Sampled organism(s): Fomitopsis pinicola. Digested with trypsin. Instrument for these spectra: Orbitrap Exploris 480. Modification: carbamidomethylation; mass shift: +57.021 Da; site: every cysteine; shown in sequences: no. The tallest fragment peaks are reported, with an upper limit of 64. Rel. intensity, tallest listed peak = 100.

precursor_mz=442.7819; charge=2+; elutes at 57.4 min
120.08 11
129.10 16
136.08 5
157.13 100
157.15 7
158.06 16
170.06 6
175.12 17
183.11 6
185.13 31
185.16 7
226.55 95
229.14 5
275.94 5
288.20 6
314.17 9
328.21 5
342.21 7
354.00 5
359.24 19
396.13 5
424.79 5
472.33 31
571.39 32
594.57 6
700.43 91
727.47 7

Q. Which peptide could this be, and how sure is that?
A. AIEVLALR - 0.99

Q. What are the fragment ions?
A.
- a2, 157.13
- y1, 175.12
- b2, 185.13
- y2, 288.20
- b3, 314.17
- y3, 359.24
- y4, 472.33
- y5, 571.39
- y6, 700.43